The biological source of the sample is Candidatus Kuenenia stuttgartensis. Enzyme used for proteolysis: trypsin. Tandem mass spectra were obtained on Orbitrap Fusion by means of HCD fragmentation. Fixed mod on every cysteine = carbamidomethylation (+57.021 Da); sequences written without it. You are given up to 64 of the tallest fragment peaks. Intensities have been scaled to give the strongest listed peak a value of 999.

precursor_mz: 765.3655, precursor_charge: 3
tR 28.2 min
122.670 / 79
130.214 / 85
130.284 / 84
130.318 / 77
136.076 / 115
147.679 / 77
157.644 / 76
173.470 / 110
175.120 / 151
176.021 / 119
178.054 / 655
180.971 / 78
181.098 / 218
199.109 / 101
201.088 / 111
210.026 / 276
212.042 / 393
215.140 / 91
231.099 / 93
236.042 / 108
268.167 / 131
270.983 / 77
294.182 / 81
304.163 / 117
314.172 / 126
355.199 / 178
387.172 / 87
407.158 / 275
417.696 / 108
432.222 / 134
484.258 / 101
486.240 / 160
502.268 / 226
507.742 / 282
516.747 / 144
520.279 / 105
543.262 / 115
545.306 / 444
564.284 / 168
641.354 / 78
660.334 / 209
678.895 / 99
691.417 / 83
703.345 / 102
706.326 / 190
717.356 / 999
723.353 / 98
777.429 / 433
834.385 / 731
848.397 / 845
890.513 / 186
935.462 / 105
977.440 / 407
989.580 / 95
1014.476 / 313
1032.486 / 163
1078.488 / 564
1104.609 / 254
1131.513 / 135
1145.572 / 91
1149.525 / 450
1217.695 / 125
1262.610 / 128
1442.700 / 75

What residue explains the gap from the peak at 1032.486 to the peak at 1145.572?
A difference of 113.086 is observed; it matches leucine or isoleucine (L/I), residue mass 113.084.

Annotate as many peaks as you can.
m/z 717.356: y6
m/z 848.397: y7
m/z 834.385: b8
m/z 1078.488: y9
m/z 1149.525: y10
m/z 545.306: y4
m/z 977.440: y8
m/z 1014.476: b10-H2O
m/z 181.098: internal PT-H2O
m/z 660.334: y5
m/z 706.326: b7
m/z 355.199: internal PSAV
m/z 1032.486: b10
m/z 486.240: b5
m/z 175.120: y1
m/z 1131.513: y10-H2O
m/z 432.222: y3
m/z 1262.610: y11
m/z 304.163: y2
m/z 136.076: Y immonium
m/z 543.262: b6
m/z 199.109: internal PT
m/z 231.099: internal TE
m/z 1145.572: b11
m/z 215.140: internal TL
m/z 387.172: b4
m/z 1442.700: y13-H2O

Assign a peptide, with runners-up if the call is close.
MPSAVGYQPTLATEMGDLQER
How sure: 98%
Apparently also in the isolation window: EALLDVIPDVYRK, 2+, precursor 765.93. Ions: b2 201.088, b3 314.172, b6 641.354, y6 777.429, y7 890.513, y8 989.580, y9 1104.609, y10 1217.695